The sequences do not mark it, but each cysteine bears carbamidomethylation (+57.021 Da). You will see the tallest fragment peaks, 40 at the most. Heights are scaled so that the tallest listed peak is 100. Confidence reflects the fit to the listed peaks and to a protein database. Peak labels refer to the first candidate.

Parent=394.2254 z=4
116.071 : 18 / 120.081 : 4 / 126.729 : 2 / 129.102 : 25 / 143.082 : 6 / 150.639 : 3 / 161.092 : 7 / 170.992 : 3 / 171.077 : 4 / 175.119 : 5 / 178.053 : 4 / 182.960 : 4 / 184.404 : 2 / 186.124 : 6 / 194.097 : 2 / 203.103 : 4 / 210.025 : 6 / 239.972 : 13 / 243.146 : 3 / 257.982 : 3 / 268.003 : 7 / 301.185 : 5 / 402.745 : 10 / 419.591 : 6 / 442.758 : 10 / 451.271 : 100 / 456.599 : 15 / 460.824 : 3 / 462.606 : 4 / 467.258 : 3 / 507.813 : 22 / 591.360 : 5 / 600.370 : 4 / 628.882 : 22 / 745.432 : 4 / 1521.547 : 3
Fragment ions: y1 +R (175.119), y5 (591.360), y7++ +GR (402.745), y8++ +P (451.271), y8+++ (301.185), y9++ +I (507.813), y11++ +GK (600.370), y12++ +G (628.882), y12+++ (419.591), y13+++ +E (462.606), b14+++ (467.258), y8-NH3++ (442.758), b2-H2O (171.077), a2 (161.092), int. GK (186.124), int. GGK (243.146), imm F (120.081)
Proposed peptide: STEGGKIPGRLVFGR
ID confidence: 99%
Mods: none
Molecular formula: C69H116N22O20
Calculated mass: 1572.8736 Da
Precursor mass error: -0.7 ppm
Explained intensity: 63%
Bonds covered: 8 of 14
Observed mass: 1572.872 Da

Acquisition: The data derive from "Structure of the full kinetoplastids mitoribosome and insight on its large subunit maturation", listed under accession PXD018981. Organisms in this study: Leishmania tarentolae and Trypanosoma cruzi cruzi. Digestion: trypsin. The instrument in this experiment was Q Exactive.